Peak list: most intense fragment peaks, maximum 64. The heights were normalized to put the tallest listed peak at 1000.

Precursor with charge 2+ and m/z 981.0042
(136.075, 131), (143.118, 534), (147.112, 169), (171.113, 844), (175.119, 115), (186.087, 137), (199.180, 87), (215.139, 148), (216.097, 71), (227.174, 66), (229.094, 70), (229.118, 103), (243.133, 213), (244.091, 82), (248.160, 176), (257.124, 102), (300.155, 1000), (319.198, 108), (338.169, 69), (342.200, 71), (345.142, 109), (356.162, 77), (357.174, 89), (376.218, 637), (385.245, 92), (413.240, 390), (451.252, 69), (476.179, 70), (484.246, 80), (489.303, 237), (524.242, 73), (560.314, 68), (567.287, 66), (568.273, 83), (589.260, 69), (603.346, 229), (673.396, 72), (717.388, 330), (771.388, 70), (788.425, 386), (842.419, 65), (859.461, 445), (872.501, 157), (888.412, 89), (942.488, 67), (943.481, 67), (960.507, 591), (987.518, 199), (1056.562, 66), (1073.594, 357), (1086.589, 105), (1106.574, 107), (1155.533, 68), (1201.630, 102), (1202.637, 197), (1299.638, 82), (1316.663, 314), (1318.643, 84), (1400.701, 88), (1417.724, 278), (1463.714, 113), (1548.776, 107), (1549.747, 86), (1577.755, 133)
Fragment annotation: a2 (143.118), y1 (147.112), b2 (171.113), internal AN (186.087), internal LT (215.139), internal TN (216.097), internal NN (229.094), internal VE (229.118), internal EL (243.133), internal NE (244.091), y2 (248.160), internal AAN (257.124), b3 (300.155), y3 (319.198), internal VEL (342.200), internal TNE (345.142), internal NEL (357.174), y4 (376.218), a4 (385.245), b4 (413.240), internal MTNE (476.179), y5 (489.303), y6 (603.346), y7 (717.388), y8 (788.425), y9 (859.461), b8 (888.412), y10-NH3 (943.481), y10 (960.507), y11-NH3 (1056.562), y11 (1073.594), y12 (1202.637), y14-NH3 (1400.701), y14 (1417.724), y15 (1548.776)
Candidates:
- AVELMTNELTAANNIGATK (confidence 99%)
Mods: none | Molecular formula: C82H141N23O30S | Theoretical neutral mass: 1959.9935 Da | Share of listed intensity explained: 75% | Bond coverage: 16 of 18 | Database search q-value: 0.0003 | Precursor neutral mass: 1959.994 Da | Order not fixed by the main ion series: A1-V2, T6-N7

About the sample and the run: Fecal proteins reduced (DTT), alkylated (iodoacetamide), SP3 bead clean-up, trypsin digestion, two peptide elution fractions; nanoLC on Acclaim PepMap C18 coupled via TriVersa NanoMate to Q Exactive HF, full MS 350-1550 m/z at 120,000 resolution, label-free. The sample: organism: human gut metagenome; material: feces. The enzyme used for digestion was trypsin. The data come from Q Exactive HF.